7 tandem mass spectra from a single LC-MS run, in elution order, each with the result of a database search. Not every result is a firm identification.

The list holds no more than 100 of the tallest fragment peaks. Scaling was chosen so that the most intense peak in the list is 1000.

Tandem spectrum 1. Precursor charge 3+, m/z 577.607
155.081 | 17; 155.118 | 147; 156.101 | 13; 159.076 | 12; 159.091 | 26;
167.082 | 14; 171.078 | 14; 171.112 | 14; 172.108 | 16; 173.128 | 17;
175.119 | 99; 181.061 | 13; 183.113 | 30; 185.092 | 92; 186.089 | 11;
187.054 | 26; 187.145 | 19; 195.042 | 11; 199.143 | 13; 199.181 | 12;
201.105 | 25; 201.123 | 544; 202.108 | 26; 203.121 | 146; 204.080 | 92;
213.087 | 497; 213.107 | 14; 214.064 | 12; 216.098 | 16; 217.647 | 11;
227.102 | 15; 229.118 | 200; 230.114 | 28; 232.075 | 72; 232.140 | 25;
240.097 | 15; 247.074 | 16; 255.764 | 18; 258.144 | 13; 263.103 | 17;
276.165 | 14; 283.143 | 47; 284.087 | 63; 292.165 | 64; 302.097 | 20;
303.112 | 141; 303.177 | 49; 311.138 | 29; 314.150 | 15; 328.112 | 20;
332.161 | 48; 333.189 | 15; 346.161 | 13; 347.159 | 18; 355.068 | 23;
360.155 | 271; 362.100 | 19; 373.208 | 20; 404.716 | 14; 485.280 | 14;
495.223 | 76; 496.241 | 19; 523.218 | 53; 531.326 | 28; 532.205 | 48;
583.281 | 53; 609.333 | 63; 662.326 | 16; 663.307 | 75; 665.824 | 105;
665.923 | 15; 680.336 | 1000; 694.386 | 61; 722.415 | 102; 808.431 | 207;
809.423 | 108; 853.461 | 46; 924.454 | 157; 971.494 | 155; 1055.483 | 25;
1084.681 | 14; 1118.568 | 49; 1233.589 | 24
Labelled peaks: no assignments
Peptide matches: no reliable match
Observed mass: 1729.799 Da

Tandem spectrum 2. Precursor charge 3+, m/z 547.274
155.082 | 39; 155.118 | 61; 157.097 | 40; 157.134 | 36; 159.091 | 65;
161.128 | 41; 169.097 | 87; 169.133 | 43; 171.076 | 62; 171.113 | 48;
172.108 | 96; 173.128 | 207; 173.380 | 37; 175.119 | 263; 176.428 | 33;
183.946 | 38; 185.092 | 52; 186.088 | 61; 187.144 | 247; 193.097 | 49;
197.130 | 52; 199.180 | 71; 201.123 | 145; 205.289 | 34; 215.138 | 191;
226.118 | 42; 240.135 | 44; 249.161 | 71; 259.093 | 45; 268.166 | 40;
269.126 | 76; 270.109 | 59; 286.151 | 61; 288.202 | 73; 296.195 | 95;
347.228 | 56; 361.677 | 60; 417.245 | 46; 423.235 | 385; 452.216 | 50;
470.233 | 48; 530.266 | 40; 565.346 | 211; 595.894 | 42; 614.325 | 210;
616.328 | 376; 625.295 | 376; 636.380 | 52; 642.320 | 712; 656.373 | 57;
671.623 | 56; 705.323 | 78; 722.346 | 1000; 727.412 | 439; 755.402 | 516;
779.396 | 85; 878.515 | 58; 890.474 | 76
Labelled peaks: 423.235: y3 +SFR(+14.02) | 625.295: y5 +SD | 722.346: y6 +P | 361.677: y6 2+ | 286.151: b2 +ER | 642.320: b6 | 755.402: b7 +I | 172.108: y1-NH3 | 705.323: y6-NH3 | 269.126: b2-NH3 | 614.325: a6 | 727.412: a7 | 157.097: PS-CO internal | 185.092: PS internal
Peptide matches:
* ERPTSAIYPSDSFR(+14.02), 0.30
Observed mass: 1638.800 Da

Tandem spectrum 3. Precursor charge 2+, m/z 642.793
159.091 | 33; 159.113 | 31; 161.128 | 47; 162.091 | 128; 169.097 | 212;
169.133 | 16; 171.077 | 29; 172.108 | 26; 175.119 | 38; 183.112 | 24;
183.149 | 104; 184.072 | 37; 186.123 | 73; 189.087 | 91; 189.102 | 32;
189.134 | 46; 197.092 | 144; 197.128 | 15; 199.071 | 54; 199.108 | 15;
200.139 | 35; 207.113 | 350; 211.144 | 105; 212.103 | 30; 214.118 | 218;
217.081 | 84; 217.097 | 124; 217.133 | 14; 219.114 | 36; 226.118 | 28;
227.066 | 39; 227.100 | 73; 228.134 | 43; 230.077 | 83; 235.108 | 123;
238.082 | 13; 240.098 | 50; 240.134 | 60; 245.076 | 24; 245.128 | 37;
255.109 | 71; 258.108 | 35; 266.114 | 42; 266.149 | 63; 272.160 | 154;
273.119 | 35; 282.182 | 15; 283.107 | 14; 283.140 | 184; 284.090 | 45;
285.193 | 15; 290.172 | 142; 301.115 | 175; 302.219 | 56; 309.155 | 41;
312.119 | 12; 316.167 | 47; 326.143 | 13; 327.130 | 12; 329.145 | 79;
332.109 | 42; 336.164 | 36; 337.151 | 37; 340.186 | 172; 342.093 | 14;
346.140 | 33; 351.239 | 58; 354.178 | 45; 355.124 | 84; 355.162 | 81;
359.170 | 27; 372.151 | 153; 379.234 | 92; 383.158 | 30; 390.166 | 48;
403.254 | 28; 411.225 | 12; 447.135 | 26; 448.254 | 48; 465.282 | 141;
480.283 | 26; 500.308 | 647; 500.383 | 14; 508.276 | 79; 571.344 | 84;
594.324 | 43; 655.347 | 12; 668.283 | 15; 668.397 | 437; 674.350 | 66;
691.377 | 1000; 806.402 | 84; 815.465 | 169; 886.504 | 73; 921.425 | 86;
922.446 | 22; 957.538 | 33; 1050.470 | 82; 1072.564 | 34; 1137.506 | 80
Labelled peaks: 189.134: y1 +R(+14.02) | 302.219: y2 +L | 465.282: y3 +Y | 594.324: y4 +E | 691.377: y5 +P | 806.402: y6 +D | 921.425: y7 +D | 1050.470: y8 +E | 1137.506: y9 +S | 235.108: b2 +FS | 172.108: y1-NH3 | 285.193: y2-NH3 | 448.254: y3-NH3 | 674.350: y5-NH3 | 217.097: b2-H2O | 346.140: b3-H2O | 207.113: a2 | 332.109: SED internal | 390.166: PEY internal | 447.135: SEDD internal
Peptide matches:
* FSEDDPEYLR(+14.02), 0.90
PTMs: methylation on R10 | Elemental formula: C57H81N13O21 | Cleavages seen: 9 of 9 | Species: Mus musculus | Observed mass: 1283.571 Da | Order not shown by the fragments: none

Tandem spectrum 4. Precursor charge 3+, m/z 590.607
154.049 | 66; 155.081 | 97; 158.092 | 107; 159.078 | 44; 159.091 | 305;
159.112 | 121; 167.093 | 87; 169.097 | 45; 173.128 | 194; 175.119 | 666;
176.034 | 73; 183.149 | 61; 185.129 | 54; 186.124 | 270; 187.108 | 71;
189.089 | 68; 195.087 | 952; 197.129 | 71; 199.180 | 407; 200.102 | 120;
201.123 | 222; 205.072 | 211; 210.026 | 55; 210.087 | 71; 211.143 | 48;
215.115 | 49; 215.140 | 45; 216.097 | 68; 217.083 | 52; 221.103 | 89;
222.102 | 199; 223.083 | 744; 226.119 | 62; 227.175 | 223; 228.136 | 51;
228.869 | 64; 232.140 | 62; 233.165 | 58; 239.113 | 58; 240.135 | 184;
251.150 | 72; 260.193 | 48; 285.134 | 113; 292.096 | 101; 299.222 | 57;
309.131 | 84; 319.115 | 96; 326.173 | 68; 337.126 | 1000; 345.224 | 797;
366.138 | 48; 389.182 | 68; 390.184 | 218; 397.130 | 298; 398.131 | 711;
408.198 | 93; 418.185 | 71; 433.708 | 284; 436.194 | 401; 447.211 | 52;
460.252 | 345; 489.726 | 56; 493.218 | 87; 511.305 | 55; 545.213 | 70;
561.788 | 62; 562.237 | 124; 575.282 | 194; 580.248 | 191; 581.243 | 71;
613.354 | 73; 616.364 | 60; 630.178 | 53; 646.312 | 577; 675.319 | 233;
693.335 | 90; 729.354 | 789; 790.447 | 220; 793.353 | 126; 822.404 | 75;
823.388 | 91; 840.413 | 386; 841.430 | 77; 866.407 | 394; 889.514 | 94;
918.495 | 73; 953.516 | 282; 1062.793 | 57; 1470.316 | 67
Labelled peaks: 175.119: y1 +R | 232.140: y2 +G | 345.224: y3 +L | 460.252: y4 +D | 575.282: y5 +D | 646.312: y6 +A | 793.353: y7 +M(+15.99) | 223.083: b2 +(+27.99)-GH | 337.126: b3 +N | 436.194: b4 +V | 493.218: b5 +G | 580.248: b6 +S | 693.335: b7 +L | 840.413: b8 +F | 158.092: y1-NH3 | 215.115: y2-NH3 | 729.354: y7-CH4SO | 866.407: y8-CH4SO | 205.072: b2-H2O | 319.115: b3-H2O | 418.185: b4-H2O | 210.087: b4-NH3 2+ | 562.237: b6-H2O | 675.319: b7-H2O | 195.087: a2 | 309.131: a3 | 408.198: a4 | 173.128: SL-CO internal | 201.123: SL internal | 285.134: FH internal
Peptide matches:
* (+27.99)-GHNVGSLFHM(+15.99)ADDLGR, 0.90
PTMs: formylation on the N-terminus and oxidation on M10 | Elemental formula: C74H112N24O25S | Cleavages seen: 14 of 15 | Species: Mus musculus | Observed mass: 1768.799 Da | Order not shown by the fragments: G1-H2

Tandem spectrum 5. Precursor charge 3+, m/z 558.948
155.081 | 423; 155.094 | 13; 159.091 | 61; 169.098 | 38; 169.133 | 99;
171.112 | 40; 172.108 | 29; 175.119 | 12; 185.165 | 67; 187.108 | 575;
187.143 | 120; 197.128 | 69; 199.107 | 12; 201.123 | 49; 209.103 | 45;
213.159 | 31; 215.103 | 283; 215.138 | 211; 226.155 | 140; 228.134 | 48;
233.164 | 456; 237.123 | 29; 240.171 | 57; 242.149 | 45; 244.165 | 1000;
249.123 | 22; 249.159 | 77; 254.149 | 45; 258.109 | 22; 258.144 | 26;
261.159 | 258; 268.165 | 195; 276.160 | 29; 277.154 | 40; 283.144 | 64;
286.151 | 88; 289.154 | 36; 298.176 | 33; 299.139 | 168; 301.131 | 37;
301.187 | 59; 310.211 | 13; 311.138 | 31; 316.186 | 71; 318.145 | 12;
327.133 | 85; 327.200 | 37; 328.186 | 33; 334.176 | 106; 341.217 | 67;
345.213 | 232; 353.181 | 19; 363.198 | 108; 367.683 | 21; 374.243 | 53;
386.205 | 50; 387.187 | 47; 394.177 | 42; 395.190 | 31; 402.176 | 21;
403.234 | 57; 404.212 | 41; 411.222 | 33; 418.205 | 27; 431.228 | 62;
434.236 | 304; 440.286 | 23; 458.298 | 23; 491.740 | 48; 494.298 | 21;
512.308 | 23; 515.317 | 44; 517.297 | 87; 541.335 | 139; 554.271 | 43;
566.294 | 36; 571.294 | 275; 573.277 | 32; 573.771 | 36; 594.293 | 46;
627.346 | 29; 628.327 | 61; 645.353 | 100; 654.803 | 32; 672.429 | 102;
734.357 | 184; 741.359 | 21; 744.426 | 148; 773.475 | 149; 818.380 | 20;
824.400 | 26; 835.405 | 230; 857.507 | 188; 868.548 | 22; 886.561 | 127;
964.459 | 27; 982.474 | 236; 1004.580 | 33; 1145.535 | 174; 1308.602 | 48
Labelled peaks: 363.198: y3 +SSR(+14.02) | 434.236: y4 +A | 571.294: y5 +H | 286.151: y5 2+ | 734.357: y6 +Y | 367.683: y6 2+ | 835.405: y7 +T | 418.205: y7 2+ | 982.474: y8 +F | 491.740: y8 2+ | 1145.535: y9 +Y | 573.277: y9 2+ | 1308.602: y10 +Y | 654.803: y10 2+ | 197.128: b2 +VP | 254.149: b3 +G | 172.108: y1-NH3 | 554.271: y5-NH3 | 818.380: y7-NH3 | 964.459: y8-H2O | 169.133: a2 | 226.155: a3 | 268.165: PGL internal | 334.176: GLY internal | 402.176: TYH internal | 431.228: PGLY internal | 594.293: PGLYY internal | 741.359: PGLYYF internal
Peptide matches:
* VPGLYYFTYHASSR(+14.02), 0.85
PTMs: methylation on R14 | Elemental formula: C80H111N19O21 | Cleavages seen: 10 of 13 | Observed mass: 1673.822 Da | Order not shown by the fragments: V1-P2, S12-R14

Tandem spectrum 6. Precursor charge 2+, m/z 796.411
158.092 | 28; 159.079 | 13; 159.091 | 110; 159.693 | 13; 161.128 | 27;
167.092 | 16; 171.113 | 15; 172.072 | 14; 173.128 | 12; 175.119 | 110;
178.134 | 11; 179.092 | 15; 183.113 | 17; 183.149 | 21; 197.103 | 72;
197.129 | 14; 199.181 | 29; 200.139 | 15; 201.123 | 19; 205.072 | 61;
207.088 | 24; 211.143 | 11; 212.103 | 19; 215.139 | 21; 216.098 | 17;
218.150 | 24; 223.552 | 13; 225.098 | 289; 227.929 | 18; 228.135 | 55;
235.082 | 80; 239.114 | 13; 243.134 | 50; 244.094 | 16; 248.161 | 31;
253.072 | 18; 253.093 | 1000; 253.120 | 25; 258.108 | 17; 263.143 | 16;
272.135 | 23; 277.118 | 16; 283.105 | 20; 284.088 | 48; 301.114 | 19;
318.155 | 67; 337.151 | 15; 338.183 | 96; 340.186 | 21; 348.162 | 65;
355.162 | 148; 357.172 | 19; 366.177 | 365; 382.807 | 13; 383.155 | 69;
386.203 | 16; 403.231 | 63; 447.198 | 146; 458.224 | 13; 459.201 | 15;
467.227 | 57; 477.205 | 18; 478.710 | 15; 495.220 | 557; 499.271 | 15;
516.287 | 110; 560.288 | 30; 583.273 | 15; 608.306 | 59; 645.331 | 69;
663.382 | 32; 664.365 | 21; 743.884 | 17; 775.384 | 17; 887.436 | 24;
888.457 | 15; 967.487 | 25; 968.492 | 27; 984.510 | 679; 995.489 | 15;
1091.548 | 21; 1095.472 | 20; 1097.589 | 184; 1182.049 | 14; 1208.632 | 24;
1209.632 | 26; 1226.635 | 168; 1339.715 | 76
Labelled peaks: 175.119: y1 +R | 516.287: y4 +NLN | 645.331: y5 +E | 984.510: y8 +PLE | 1097.589: y9 +L | 1226.635: y10 +E | 1339.715: y11 +L | 253.093: b2 +(+27.99)-SH | 366.177: b3 +L | 495.220: b4 +E | 608.306: b5 +L | 158.092: y1-NH3 | 272.135: y2-NH3 | 967.487: y8-NH3 | 1208.632: y10-H2O | 235.082: b2-H2O | 477.205: b4-H2O | 225.098: a2 | 338.183: a3 | 467.227: a4 | 183.149: LP-CO internal | 200.139: NL-CO internal | 211.143: LP internal | 215.139: LE-CO internal | 216.098: EN-CO internal | 228.135: NL internal | 243.134: LE internal | 244.094: EN internal | 340.186: ELP internal | 583.273: PLEEN internal | 968.492: y8-NH3 isotope | 1209.632: y10-H2O isotope
Peptide matches:
* (+27.99)-SHLELPLEENLNR, 0.75
* S(+27.99)HLELPLEENLNR, 0.15
Too few site-determining ions to place the modification firmly.
Species: Mus musculus | Observed mass: 1590.807 Da

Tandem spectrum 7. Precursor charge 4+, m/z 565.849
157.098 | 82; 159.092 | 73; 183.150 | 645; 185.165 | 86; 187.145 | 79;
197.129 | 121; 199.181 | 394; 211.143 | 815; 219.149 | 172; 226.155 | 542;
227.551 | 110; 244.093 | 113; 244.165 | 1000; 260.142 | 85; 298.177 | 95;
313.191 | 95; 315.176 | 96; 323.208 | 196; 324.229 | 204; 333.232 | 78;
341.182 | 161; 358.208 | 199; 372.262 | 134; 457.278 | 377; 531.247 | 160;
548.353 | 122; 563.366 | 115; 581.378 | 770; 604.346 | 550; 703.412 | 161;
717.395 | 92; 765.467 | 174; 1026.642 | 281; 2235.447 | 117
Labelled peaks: 244.165: y2 +PK | 358.208: y3 +N | 457.278: y4 +V | 604.346: y5 +F | 703.412: y6 +V | 1026.642: y9 +PLL | 581.378: b5 | 765.467: b7 +PS | 226.155: y2-H2O | 341.182: y3-NH3 | 563.366: b5-H2O | 199.181: a2 | 183.150: PL-CO internal | 211.143: PL internal | 260.142: MK internal | 298.177: SPL internal | 324.229: PLL internal
Peptide matches:
* IIRPTPSPLMKPLLVFVNPK, 0.90
PTMs: none | Elemental formula: C108H182N26O24S | Cleavages seen: 8 of 19 | Species: Mus musculus | Observed mass: 2259.367 Da | Order not shown by the fragments: I1-T5, P6-S7, P8-K11, P12-L14, P19-K20

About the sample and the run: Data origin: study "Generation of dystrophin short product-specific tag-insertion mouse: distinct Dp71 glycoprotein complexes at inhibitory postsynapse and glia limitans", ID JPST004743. Organism of origin: Mus musculus. Enzyme: trypsin. The fragmentation method was HCD, and the measurements were made on Q Exactive.